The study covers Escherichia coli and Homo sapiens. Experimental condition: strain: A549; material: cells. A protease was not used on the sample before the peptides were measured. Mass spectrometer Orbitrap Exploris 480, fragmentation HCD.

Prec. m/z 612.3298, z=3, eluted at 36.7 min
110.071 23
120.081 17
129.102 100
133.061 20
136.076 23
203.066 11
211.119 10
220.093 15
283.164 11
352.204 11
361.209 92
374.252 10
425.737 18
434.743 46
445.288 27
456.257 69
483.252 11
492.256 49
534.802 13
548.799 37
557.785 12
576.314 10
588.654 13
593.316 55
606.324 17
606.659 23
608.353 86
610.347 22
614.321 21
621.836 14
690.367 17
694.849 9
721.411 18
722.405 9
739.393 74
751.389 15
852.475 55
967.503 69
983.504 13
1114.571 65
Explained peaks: 110.071 -> imm(H); 120.081 -> imm(F); 136.076 -> imm(Y); 211.119 -> b2-NH3; 352.204 -> b6-H2O 2+; 361.209 -> b6 2+; 374.252 -> y3; 425.737 -> b7-H2O 2+; 434.743 -> b7 2+; 445.288 -> y4; 456.257 -> b4; 483.252 -> b8-H2O 2+; 492.256 -> b8 2+; 548.799 -> b9 2+; 557.785 -> y9 2+; 588.654 -> y14 3+; 593.316 -> b5; 606.324 -> prec-H2O 3+; 606.659 -> prec-NH3 3+; 608.353 -> y5; 614.321 -> b10 2+; 621.836 -> y10 2+; 690.367 -> y11 2+; 721.411 -> b6; 739.393 -> y6; 852.475 -> y7; 967.503 -> y8; 983.504 -> b8; 1114.571 -> y9
Proposed sequence: ARLDHKFDLMYAKRA (99%)
Modified residues: none
Chemical formula: C82H131N25O21S
Monoisotopic mass: 1833.9672 Da
Explained intensity: 81%
Backbone bonds with an ion: 10 of 14
Neutral mass: 1833.968 Da